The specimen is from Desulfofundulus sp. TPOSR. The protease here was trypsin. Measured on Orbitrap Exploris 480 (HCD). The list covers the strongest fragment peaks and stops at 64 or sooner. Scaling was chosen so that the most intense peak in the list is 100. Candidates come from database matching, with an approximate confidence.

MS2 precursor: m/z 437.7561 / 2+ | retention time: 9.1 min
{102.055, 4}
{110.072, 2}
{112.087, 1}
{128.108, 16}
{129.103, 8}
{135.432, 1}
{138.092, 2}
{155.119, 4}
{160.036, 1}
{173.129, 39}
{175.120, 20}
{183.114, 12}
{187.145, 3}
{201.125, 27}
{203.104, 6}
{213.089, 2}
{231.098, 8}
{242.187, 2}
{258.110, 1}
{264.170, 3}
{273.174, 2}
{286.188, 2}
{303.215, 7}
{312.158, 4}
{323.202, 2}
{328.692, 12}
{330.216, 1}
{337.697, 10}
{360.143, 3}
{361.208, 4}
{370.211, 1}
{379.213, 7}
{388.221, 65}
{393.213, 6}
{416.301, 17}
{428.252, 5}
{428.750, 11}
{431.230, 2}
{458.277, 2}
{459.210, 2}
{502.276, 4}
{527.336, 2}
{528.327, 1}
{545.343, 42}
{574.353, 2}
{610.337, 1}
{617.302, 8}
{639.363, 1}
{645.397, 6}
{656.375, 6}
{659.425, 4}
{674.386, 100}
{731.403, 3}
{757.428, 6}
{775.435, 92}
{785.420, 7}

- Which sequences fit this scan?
  1) VTEELKR, 99%

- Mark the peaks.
  102.055 imm E, 112.087 imm R-NH3, 173.129 a2, 175.120 y1, 183.114 b2-H2O, 201.125 b2, 203.104 internal-TE-CO, 213.089 internal-TE-H2O, 231.098 internal-TE, 242.187 internal-LK, 264.170 y4-H2O++, 273.174 y4++, 286.188 y2-NH3, 303.215 y2, 312.158 b3-H2O, 328.692 y5-H2O++, 337.697 y5++, 360.143 internal-TEE, 379.213 y6-H2O++, 388.221 y6++, 416.301 y3, 428.750 precursor-H2O++, 459.210 b4, 527.336 y4-H2O, 545.343 y4, 656.375 y5-H2O, 674.386 y5, 757.428 y6-H2O, 775.435 y6

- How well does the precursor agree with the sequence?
  From the calculated m/z, 437.7533, an error of +6.5 ppm follows.

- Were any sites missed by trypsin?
  Total missed: 1 (after K6).

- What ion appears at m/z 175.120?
  The identity of the m/z 175.120 peak is y1: the last residue (R), charge 1+.